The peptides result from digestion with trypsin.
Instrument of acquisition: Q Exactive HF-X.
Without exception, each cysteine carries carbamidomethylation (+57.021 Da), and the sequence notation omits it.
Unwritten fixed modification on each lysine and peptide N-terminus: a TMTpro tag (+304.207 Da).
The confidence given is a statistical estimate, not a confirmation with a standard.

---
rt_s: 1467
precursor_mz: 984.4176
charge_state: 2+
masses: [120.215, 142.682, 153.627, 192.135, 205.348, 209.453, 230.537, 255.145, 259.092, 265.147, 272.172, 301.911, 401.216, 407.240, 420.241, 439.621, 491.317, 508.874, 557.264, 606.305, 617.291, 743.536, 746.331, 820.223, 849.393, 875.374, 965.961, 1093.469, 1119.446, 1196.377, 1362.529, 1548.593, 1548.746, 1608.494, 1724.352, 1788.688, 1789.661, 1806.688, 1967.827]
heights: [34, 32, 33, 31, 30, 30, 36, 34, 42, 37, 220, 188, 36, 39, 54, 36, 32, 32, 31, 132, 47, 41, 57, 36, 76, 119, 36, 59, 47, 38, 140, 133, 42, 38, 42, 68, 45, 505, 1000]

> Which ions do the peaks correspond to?
272.172 (y2+), 401.216 (y3+), 617.291 (y5+), 746.331 (y6+), 875.374 (y7+), 1119.446 (y9+), 1362.529 (y12+), 1548.593 (y14+), 420.241 (b1+), 606.305 (b3+), 849.393 (b6+), 1093.469 (b8+), 255.145 (y2-NH3+), 1967.827 (p+)

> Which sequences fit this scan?
DADAGDEDEESEEPR [99%]